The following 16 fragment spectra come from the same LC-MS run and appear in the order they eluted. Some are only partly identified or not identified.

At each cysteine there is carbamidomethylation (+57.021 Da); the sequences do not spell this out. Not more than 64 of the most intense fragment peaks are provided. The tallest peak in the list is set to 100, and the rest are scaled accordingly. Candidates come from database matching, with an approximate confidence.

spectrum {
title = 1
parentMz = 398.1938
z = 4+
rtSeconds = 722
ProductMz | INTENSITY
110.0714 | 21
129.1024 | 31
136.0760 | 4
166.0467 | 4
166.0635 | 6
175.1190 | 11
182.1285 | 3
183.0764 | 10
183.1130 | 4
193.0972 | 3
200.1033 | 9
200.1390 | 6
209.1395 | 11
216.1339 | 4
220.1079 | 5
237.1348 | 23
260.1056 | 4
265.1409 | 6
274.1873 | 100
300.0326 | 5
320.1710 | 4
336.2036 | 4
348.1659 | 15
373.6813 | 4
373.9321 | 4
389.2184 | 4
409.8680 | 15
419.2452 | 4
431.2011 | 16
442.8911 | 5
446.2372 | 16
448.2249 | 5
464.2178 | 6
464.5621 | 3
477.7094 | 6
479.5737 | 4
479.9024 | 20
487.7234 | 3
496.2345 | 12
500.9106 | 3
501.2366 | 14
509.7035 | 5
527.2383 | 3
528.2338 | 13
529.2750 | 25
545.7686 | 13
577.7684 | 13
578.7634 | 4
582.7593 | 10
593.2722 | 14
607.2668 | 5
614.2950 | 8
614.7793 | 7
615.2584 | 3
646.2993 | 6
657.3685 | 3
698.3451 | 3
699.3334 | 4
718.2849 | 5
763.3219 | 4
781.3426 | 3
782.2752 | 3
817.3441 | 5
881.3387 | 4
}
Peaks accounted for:
175.12 y1 +R
274.19 y2 +V
389.22 y3 +D
446.24 y4 +G
593.27 y5 +M[Oxidation]
528.23 y9^2
577.77 y10^2 +V
646.30 y11^2 +H
431.20 y11^3
200.10 b2 +AQ
348.17 b6^2
529.28 y5-64
657.37 y6-64
496.23 y9-64^2
545.77 y10-64^2
614.30 y11-64^2
183.08 b2-17
209.14 internal VH-28
216.13 internal SK
237.13 internal VH
260.11 internal VC
336.20 internal VHV
110.07 immonium H
Peptide: AQVHVCSSKM[Oxidation]GDVR (very high, 99%)

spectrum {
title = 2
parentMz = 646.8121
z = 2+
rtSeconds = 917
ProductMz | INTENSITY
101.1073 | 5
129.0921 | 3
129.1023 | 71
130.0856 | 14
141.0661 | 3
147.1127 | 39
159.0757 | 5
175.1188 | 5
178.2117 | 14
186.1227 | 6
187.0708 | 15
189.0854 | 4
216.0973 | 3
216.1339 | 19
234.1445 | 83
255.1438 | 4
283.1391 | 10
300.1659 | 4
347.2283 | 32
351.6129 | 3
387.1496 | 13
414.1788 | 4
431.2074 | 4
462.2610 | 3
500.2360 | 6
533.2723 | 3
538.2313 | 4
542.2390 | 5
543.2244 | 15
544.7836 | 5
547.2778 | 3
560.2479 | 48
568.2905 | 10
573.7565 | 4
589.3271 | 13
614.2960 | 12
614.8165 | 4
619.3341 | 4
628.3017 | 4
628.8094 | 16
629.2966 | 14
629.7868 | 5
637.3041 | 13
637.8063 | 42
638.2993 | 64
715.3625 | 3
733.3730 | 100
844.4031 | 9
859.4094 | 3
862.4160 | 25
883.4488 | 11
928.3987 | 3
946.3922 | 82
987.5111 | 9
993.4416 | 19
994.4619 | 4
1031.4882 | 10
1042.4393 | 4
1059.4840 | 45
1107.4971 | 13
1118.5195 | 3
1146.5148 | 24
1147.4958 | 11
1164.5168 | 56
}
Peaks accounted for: no assignments
Peptide: unassigned

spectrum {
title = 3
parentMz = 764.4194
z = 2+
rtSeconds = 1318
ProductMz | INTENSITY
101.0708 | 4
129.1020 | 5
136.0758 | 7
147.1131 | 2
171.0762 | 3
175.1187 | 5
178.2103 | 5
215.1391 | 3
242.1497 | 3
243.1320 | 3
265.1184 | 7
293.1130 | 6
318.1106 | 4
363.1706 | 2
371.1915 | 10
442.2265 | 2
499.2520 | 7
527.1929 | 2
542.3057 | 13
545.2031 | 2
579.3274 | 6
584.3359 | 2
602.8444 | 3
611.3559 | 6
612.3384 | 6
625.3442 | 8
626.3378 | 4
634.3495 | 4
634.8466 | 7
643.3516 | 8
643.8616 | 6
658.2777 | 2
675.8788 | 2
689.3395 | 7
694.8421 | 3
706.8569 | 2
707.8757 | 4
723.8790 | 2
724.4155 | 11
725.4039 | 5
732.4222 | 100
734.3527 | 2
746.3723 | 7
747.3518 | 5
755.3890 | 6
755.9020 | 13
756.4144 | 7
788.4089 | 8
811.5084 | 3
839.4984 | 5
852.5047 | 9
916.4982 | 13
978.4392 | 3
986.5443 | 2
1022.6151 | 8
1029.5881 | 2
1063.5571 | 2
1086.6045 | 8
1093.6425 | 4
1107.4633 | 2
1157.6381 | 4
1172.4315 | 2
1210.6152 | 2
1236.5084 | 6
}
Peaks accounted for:
175.12 y1 +R
542.31 y5
689.34 y6 +M[Oxidation]
788.41 y7 +V
916.50 y8 +K
1029.59 y9 +I
1086.60 y10 +G
1157.64 y11 +A
579.33 y11^2
643.35 y12^2 +Q
707.88 y13^2 +E
243.13 b2 +LE
371.19 b3 +Q
442.23 b4 +A
499.25 b5 +G
612.34 b6 +I
839.50 b8 +KV
986.54 b9 +M[Oxidation]
625.34 y6-64
724.42 y7-64
852.50 y8-64
1022.62 y10-64
1093.64 y11-64
611.36 y12-64^2
634.85 y12-17^2
675.88 y13-64^2
215.14 a2
584.34 a6
811.51 a8
732.42 p-64^2
755.90 p-17^2
242.15 internal AGI
101.07 immonium Q
626.34 y6-64 isotope
643.86 y12^2 isotope
756.41 p-17^2 isotope
Peptide: LEQAGIKVM[Oxidation]PAAQR (very high, 99%)

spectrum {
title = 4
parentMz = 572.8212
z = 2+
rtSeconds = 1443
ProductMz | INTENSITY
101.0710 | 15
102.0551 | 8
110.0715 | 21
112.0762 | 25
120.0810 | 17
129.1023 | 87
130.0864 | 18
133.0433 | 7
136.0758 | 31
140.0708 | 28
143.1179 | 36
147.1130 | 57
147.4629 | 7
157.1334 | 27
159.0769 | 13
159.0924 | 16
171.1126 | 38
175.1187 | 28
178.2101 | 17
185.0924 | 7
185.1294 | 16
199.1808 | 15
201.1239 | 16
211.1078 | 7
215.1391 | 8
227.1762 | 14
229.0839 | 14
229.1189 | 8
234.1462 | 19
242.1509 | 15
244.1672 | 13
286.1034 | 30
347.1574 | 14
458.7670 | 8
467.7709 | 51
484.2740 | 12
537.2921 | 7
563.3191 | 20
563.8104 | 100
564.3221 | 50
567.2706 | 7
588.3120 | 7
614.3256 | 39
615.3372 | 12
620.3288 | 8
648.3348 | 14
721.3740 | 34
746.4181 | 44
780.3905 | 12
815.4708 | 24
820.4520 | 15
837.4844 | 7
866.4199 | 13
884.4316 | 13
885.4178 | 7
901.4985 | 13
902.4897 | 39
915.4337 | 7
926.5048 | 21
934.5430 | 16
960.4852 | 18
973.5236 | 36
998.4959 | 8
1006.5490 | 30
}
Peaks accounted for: no assignments
Peptide: not identified

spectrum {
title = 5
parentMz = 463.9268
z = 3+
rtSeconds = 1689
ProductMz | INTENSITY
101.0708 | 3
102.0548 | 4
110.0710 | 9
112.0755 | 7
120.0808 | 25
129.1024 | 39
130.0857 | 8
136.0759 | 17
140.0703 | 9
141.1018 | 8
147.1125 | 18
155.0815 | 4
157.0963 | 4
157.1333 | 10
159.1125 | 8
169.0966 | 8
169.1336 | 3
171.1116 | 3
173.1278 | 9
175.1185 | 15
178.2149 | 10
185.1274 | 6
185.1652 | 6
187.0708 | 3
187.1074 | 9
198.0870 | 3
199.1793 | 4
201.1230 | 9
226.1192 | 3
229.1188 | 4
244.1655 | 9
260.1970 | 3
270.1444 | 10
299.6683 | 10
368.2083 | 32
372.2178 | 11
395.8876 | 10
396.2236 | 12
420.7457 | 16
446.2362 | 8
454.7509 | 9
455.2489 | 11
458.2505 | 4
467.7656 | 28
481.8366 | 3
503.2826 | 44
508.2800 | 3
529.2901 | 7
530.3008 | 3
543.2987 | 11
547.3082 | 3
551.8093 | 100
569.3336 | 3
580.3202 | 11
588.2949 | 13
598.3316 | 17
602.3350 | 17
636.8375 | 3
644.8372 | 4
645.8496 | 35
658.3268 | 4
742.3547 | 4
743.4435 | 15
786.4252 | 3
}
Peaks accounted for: no assignments
Peptide: no reliable match

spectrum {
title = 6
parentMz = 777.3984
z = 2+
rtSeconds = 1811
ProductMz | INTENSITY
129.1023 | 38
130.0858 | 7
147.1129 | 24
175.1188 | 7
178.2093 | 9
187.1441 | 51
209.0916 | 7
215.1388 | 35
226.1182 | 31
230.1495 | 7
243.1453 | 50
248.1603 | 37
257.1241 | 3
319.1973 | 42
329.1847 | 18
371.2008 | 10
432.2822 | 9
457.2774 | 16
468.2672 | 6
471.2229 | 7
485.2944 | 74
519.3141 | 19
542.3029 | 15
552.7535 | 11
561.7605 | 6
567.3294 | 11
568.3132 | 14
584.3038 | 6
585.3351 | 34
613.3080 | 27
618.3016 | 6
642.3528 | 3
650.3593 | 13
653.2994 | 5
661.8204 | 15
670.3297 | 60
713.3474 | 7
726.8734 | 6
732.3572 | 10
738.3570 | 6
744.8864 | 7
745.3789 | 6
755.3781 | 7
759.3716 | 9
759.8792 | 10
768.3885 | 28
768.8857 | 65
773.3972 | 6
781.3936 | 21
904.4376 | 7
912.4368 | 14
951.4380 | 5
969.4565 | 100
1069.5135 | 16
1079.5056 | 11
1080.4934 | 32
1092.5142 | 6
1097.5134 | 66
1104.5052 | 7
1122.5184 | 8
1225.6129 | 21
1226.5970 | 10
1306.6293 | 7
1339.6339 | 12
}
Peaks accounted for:
147.11 y1 +K
248.16 y2 +T
319.20 y3 +A
432.28 y4 +I
519.31 y5 +S
650.36 y6 +M
781.39 y7 +M
912.44 y8 +M
969.46 y9 +G
1097.51 y10 +Q
1225.61 y11 +K
613.31 y11^2
670.33 y12^2 +N
726.87 y13^2 +L
215.14 b2 +TL
329.18 b3 +N
457.28 b4 +K
585.34 b5 +Q
642.35 b6 +G
773.40 b7 +M
904.44 b8 +M
1122.52 b10 +MS
561.76 b10^2
618.30 b11^2 +I
1306.63 b12 +A
129.10 y1-18
130.09 y1-17
230.15 y2-18
951.44 y9-18
1079.51 y10-18
1080.49 y10-17
661.82 y12-17^2
567.33 b5-18
568.31 b5-17
1104.51 b10-18
552.75 b10-18^2
187.14 a2
768.39 p-18^2
768.89 p-17^2
243.15 internal NK
371.20 internal NKQ
1226.60 y11 isotope
Peptide: TLNKQGMMMSIATK (very high, 99%)

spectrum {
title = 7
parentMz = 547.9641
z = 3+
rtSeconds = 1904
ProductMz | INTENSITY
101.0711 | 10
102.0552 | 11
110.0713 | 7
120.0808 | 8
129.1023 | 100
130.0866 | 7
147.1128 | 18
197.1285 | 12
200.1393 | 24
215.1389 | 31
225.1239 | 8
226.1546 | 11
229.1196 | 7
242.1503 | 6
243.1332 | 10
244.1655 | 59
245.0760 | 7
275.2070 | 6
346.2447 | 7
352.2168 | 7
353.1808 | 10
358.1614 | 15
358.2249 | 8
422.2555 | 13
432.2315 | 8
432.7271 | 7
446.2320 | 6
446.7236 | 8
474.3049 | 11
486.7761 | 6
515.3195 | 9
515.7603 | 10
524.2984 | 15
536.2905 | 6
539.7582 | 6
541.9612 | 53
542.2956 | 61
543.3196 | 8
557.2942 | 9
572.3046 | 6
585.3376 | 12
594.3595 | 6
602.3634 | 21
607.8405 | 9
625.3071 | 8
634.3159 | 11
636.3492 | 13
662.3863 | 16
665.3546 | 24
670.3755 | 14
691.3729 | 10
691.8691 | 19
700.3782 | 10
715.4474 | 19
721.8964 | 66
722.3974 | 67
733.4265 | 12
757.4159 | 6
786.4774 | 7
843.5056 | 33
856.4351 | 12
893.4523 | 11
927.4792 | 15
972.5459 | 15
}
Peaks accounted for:
147.11 y1 +K
244.17 y2 +P
515.32 y5 +ASL
662.39 y6 +F
733.43 y7 +A
893.45 y8 +C
515.76 y9^2 +H
572.30 y10^2 +L
636.35 y11^2 +K
700.38 y12^2 +Q
243.13 b2 +EL
129.10 y1-18
130.09 y1-17
226.15 y2-18
691.87 y12-17^2
225.12 b2-18
353.18 b3-18
594.36 b5-18
446.23 b7-18^2
446.72 b7-17^2
634.32 b11-18^2
102.06 a1
215.14 a2
541.96 p-18^3
242.15 internal LQ
101.07 immonium Q
110.07 immonium H
120.08 immonium F
542.30 p-18^3 isotope
Peptide: ELQKLHCAFASLPK (very high, 99%)

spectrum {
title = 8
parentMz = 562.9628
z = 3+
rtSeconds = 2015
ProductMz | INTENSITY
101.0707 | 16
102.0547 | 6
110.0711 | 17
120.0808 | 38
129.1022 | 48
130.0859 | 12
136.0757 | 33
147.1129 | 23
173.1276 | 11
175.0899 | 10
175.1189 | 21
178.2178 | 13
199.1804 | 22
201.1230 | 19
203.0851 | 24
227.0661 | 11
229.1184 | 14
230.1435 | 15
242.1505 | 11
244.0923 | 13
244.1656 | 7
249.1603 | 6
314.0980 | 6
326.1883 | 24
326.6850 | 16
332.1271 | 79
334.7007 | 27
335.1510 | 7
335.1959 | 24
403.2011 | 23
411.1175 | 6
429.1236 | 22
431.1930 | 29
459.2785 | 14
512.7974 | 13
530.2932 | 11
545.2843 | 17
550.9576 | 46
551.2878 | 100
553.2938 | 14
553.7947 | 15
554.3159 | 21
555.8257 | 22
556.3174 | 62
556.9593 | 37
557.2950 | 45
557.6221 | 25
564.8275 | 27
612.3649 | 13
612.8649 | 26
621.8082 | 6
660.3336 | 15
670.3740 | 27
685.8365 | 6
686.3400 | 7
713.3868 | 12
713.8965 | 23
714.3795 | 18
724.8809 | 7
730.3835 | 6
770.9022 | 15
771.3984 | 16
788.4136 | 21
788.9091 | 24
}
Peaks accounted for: no assignments
Peptide: none found

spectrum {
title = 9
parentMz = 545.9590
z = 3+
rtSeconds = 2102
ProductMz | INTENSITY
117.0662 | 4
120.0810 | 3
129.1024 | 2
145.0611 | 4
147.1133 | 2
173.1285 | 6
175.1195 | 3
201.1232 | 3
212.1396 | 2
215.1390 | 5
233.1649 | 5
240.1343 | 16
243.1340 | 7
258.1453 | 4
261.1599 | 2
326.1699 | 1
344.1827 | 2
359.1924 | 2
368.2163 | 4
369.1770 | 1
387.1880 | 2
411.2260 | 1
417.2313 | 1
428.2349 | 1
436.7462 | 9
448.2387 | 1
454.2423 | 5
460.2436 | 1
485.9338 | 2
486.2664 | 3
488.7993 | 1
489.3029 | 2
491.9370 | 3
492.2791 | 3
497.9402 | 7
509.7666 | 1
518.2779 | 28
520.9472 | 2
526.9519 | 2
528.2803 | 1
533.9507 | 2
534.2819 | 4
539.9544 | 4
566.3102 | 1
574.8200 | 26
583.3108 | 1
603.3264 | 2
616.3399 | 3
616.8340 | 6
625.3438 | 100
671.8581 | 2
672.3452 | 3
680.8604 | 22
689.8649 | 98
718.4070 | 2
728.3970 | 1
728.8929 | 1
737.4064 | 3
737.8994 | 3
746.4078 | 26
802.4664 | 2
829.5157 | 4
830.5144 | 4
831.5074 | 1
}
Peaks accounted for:
175.12 y1 +R
368.22 y6^2
436.75 y7^2 +H
518.28 y8^2 +Y
574.82 y9^2 +L
625.34 y10^2 +T
689.86 y11^2 +E
460.24 y11^3
746.41 y12^2 +L
497.94 y12^3
526.95 y13^3 +S
145.06 b2 +GS
258.15 b3 +L
387.19 b4 +E
428.23 y7-17^2
509.77 y8-17^2
566.31 y9-17^2
616.34 y10-18^2
616.83 y10-17^2
680.86 y11-18^2
737.41 y12-18^2
737.90 y12-17^2
240.13 b3-18
369.18 b4-18
583.31 b6-18
117.07 a2
359.19 a4
539.95 p-18^3
173.13 internal SL-28
201.12 internal SL
215.14 internal TL
233.16 internal FL-28
243.13 internal LE
261.16 internal FL
326.17 internal LET-18
344.18 internal LET
120.08 immonium F
Peptide: GSLETLYHSRFLGR (very high, 99%)

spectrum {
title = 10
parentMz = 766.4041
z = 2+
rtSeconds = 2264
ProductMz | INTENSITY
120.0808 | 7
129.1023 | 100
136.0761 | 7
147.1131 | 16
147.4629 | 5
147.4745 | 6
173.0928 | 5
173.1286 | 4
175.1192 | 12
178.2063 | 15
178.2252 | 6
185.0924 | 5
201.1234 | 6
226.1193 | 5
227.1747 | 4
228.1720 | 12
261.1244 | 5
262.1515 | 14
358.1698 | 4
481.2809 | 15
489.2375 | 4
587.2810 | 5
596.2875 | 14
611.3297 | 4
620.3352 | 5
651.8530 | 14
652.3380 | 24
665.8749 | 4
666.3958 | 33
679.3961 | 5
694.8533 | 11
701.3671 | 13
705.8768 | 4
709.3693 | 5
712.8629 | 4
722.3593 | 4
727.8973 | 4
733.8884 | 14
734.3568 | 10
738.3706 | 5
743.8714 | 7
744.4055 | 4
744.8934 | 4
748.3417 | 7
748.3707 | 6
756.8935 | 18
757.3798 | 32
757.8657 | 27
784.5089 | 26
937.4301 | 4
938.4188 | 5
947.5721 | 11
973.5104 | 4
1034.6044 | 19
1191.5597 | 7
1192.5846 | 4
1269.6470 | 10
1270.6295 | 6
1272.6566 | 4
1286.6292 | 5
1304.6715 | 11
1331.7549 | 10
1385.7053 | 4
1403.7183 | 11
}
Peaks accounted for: no assignments
Peptide: unassigned

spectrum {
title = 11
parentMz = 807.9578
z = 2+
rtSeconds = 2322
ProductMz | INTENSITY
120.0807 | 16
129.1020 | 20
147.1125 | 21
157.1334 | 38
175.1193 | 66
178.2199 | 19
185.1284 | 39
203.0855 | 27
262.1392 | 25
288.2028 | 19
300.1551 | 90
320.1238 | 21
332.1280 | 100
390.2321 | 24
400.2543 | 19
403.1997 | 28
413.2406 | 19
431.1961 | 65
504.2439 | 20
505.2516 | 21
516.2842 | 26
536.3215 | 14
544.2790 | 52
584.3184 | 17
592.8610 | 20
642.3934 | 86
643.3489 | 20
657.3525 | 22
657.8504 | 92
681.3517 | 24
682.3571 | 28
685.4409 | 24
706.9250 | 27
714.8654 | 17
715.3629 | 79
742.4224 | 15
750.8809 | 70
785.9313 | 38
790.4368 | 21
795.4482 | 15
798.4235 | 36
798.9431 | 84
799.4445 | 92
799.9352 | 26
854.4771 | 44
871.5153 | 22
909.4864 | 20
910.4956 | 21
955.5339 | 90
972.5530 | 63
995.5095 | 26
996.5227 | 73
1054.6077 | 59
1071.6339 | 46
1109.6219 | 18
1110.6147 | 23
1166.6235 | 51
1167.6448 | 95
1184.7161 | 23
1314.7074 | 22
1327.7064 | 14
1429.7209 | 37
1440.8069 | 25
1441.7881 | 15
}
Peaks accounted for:
175.12 y1 +R
288.20 y2 +L
685.44 y5 +QLR
871.52 y7 +GE
972.55 y8 +T
1071.63 y9 +V
536.32 y9^2
1184.72 y10 +L
592.86 y10^2
642.39 y11^2 +V
706.93 y12^2 +E
742.42 y13^2 +A
203.09 b2 +MA
332.13 b3 +E
431.20 b4 +V
544.28 b5 +L
643.35 b6 +V
1327.71 b12
1440.81 b13 +L
854.48 y7-17
955.53 y8-17
1054.61 y9-17
403.20 a4
516.28 a5
798.94 p-18^2
799.44 p-17^2
413.24 internal AEVL
799.94 p-17^2 isotope
1441.79 b13 isotope
Peptide: MAEVLVTGEQLRLR (very high, 99%)
Likely co-fragmented peptide: IADFGLSNLYQKDK [z=2] - y1 147.11, b2 185.13, y2 262.14, b3 300.16, y3 390.23, b5 504.24, y5 681.35, y8 995.51

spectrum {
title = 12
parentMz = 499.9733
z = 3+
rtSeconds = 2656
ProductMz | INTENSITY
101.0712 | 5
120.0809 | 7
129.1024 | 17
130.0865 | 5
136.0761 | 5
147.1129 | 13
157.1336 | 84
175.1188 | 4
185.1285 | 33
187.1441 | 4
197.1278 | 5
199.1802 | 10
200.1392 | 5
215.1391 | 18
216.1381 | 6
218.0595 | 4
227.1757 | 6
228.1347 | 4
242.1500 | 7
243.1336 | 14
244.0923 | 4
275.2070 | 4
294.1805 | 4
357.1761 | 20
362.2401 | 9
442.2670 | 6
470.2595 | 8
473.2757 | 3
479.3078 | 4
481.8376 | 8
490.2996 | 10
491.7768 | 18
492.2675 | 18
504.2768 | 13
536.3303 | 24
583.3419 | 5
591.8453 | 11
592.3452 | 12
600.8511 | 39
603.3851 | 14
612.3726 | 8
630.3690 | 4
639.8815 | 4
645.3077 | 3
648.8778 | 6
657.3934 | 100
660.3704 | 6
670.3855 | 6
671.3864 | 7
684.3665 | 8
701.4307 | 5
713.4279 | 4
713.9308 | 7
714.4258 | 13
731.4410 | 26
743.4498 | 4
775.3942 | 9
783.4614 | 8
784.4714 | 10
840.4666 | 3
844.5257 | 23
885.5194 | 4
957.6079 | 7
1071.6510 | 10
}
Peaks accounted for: no assignments
Peptide: no confident match

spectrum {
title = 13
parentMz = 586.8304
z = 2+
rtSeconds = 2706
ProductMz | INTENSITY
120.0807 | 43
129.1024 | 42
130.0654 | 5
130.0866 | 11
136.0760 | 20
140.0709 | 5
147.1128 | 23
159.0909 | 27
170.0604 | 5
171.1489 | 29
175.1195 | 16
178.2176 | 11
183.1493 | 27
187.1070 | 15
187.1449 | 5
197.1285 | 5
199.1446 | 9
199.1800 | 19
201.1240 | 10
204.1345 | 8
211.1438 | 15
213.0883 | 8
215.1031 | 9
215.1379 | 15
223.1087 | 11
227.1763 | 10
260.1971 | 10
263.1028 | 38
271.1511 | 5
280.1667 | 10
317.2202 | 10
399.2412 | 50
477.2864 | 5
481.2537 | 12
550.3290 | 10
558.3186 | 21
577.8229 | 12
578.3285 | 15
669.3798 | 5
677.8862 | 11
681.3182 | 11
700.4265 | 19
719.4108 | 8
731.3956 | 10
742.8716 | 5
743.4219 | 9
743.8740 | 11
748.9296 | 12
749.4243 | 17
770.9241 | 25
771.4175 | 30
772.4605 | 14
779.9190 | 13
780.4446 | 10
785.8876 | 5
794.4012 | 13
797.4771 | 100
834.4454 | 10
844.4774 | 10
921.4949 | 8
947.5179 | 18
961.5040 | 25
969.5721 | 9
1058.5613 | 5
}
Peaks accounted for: no assignments
Peptide: no reliable match

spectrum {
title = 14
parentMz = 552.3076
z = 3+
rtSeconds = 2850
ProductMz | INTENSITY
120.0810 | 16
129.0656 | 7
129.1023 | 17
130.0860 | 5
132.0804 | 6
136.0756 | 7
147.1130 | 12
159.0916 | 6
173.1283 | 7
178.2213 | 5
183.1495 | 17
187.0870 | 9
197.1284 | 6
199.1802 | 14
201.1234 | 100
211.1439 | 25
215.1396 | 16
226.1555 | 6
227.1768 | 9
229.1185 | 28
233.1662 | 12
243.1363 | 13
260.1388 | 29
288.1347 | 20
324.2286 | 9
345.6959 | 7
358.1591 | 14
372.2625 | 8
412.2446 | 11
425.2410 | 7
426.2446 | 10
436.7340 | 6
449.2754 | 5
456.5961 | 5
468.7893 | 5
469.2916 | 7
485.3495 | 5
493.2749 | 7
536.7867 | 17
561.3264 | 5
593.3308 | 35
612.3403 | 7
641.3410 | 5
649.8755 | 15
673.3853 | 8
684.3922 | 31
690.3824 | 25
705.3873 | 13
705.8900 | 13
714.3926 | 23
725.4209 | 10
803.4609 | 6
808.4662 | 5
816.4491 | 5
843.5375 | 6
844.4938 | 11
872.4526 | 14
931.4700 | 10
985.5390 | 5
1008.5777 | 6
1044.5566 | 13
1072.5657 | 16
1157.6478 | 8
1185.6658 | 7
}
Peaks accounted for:
147.11 y1 +K
372.26 y3 +PK
485.35 y4 +L
816.45 y7 +TDD
931.47 y8 +D
1044.56 y9 +L
1157.65 y10 +I
684.39 y12^2 +PL
456.60 y12^3
288.13 b2 +TW
129.10 y1-18
130.09 y1-17
260.14 a2
324.23 internal PLI
159.09 immonium W
Peptide: TWPLILDTDDLPKK (very high, 98%)
Likely co-fragmented peptide: DLEILSIM[Oxidation]LYSSKK [z=3] - b2 229.12, b3 358.16, y4 449.28, y5 612.34, y6 725.42, y7 872.45, y8 985.54, y9 1072.57, y10 1185.67

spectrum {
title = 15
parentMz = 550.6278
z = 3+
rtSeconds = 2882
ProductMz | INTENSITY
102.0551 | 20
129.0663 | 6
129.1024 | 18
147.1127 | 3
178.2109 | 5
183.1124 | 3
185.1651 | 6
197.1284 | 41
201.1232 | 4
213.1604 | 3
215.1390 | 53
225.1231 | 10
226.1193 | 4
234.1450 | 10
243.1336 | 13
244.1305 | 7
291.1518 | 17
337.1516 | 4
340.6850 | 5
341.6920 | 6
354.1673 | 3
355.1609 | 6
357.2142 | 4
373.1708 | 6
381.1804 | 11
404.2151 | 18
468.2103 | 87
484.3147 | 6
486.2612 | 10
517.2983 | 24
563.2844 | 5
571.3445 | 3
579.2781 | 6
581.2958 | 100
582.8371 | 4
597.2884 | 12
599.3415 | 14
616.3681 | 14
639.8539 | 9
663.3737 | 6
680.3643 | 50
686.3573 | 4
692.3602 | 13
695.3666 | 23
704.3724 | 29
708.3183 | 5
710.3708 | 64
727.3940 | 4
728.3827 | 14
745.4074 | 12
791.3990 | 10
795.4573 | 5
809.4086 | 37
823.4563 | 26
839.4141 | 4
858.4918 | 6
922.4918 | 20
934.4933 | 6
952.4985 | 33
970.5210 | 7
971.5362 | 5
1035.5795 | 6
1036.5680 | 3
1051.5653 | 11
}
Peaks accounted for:
147.11 y1 +K
234.15 y2 +S
381.18 y3 +M[Oxidation]
468.21 y4 +S
581.30 y5 +L
291.15 y5^2
680.36 y6 +V
340.69 y6^2
809.41 y7 +E
922.49 y8 +L
1035.58 y9 +I
639.85 y11^2 +DK
704.37 y12^2 +E
243.13 b2 +EI
728.38 b6
129.10 y1-18
404.22 y4-64
517.30 y5-64
563.28 y5-18
616.37 y6-64
745.41 y7-64
791.40 y7-18
858.49 y8-64
695.37 y12-18^2
225.12 b2-18
354.17 b3-18
597.29 b5-18
710.37 b6-18
823.46 b7-18
952.50 b8-18
1051.57 b9-18
102.06 a1
215.14 a2
183.11 internal LS-18
185.17 internal VL-28
201.12 internal LS
213.16 internal VL
244.13 internal DK
355.16 internal EDK-18
357.21 internal DKI
373.17 internal EDK
484.31 internal KILE
486.26 internal IEDK
1036.57 y9 isotope
Peptide: EIEDKILEVLSM[Oxidation]SK (very high, 99%)

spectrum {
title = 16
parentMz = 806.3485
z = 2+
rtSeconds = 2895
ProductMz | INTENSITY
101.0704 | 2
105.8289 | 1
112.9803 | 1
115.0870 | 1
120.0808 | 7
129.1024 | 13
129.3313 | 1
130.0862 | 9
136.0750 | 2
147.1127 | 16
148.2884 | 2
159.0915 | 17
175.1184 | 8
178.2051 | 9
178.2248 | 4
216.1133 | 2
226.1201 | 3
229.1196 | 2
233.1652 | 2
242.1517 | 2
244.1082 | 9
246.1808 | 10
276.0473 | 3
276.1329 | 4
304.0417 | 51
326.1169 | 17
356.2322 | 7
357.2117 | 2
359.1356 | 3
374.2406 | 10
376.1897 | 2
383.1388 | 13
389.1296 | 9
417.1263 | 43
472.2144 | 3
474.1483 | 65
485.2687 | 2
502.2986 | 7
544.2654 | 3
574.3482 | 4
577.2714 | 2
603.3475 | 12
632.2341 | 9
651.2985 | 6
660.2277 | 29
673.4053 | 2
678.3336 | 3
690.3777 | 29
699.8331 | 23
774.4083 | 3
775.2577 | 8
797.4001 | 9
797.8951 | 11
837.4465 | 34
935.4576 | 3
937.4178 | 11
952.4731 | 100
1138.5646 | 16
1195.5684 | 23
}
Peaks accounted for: no assignments
Peptide: unidentified

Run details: Experimental condition: run type: standard; material: synthetic tryptic peptide pool. The instrument in this experiment was Orbitrap Fusion ETD; ions were fragmented by HCD. The sample consists of synthetic peptides.